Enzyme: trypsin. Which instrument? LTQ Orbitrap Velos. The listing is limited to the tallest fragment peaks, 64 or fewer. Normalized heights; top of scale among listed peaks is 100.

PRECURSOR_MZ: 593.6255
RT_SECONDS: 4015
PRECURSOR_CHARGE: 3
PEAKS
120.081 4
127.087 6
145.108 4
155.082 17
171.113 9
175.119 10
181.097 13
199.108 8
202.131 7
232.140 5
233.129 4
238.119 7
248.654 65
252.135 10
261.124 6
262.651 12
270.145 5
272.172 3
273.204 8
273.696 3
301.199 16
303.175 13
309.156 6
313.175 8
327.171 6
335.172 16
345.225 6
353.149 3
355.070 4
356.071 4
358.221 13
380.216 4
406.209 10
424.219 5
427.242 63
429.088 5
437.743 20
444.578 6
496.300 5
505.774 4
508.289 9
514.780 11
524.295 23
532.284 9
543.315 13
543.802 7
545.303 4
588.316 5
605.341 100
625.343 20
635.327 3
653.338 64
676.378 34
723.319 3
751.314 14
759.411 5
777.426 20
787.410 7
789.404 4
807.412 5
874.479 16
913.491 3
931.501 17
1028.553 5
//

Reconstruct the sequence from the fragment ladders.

With m/z 593.6255 and charge 3+, the precursor has a neutral mass of 1777.855 Da.

The y series is read from the C-terminus and starts from water plus a proton (19.018):
y1 175.119: +156.101 = R
y2 232.140: +57.021 = G
y3 345.225: +113.085 = L/I
y4 508.289: +163.064 = Y
y5 605.341: +97.052 = P
y6 676.378: +71.037 = A
y7 777.426: +101.048 = T
y8 874.479: +97.053 = P
y9 931.501: +57.022 = G
y10 1028.553: +97.052 = P
MH+ minus the last y ion: 750.31 = an unassigned stretch

b series, N-terminal residue first, counted from a proton (1.007):
b1 202.131: +201.124 = G with the terminal +144.10
b2 301.199: +99.068 = V
b3 358.221: +57.022 = G
b(n) 751.314: +393.093 = an unassigned stretch

Reading, N- to C-terminus: [iTRAQ4plex]-GVG[gap 393.093]PGPTAPYLGR (unresolved stretches are given as masses). Any L could be I.

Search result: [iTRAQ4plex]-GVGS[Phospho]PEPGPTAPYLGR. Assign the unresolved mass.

Gap 393.093 -> S[Phospho]PE (393.094)
The whole peptide comes to 1777.852 Da, against 1777.855 measured.

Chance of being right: 99%
Peaks accounted for: y1+ 175.12 | y2+ 232.14 | y3+ 345.23 | y4+ 508.29 | y5+ 605.34 | y5++ 303.18 | y6+ 676.38 | y7+ 777.43 | y8+ 874.48 | y8++ 437.74 | y9+ 931.50 | y10+ 1028.55 | y10++ 514.78 | b1+ 202.13 | b2+ 301.20 | b3+ 358.22 | b6+ 751.31 | y5-NH3+ 588.32 | y7-H2O+ 759.41 | y7-H2O++ 380.22 | y9-H2O+ 913.49 | y10-H2O++ 505.77 | b4-H3PO4+ 427.24 | b5-H3PO4+ 524.30 | b6-H3PO4+ 653.34 | b8-H3PO4+ 807.41 | a2+ 273.20 | a6+ 723.32 | internal PG-CO 127.09 | internal PG 155.08 | internal LG 171.11 | internal PT-H2O 181.10 | internal PT 199.11 | internal PY-CO 233.13 | internal PGP 252.14 | internal PY 261.12 | internal PTA 270.15 | internal GPTA 327.17 | internal PGPTA 424.22 | intact tag 145.11